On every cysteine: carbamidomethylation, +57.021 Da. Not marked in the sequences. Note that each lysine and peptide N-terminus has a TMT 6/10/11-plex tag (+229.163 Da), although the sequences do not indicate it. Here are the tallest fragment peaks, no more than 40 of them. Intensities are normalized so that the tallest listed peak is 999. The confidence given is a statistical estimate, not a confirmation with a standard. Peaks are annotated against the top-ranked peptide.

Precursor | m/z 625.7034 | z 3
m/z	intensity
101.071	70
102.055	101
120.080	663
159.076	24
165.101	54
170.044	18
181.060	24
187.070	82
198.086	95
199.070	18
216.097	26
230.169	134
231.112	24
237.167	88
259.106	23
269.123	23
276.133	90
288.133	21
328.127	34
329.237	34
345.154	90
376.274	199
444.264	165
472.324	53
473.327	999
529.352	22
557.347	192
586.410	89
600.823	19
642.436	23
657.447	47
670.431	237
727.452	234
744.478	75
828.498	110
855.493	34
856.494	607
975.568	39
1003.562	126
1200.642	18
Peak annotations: {"376.274": "y1", "473.327": "y2", "237.167": "y2²⁺", "586.410": "y3", "657.447": "y4", "744.478": "y5", "329.237": "b1", "444.264": "b2", "557.347": "b3", "670.431": "b4", "727.452": "b5", "856.494": "b6", "1003.562": "b7", "1200.642": "b9-H2O", "529.352": "a3", "642.436": "a4", "828.498": "a6", "975.568": "a7", "159.076": "internal SA", "187.070": "internal GE", "198.086": "internal QS-H2O", "216.097": "internal QS", "276.133": "internal FQ", "101.071": "immonium Q", "102.055": "immonium E", "120.080": "immonium F", "230.169": "tag ion"}
Proposed sequence: VDLLGEFQSALPK (confidence 99%)
Mods: only the fixed ones; Molecular formula: C81[13C]8H145N17[15N]2O24; Intensity explained: 91%; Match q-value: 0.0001; From protein: Interferon-stimulated 20 kDa exonuclease-like 2 (ISG20L2, Q9H9L3); Protein positions: 116-128; Taxon: Homo sapiens; Residues the ladder does not order: none

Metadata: Origin (species): Homo sapiens. Sample conditions: strain: A549; material: cells; time: 3 days after transfection; medium: DMEM with 10% fetal calf serum; mixed conditions: siControl and siKMT9alpha knock-down, 4 replicates each. Peptides were generated by digestion with trypsin. Which instrument and fragmentation? Q Exactive and HCD.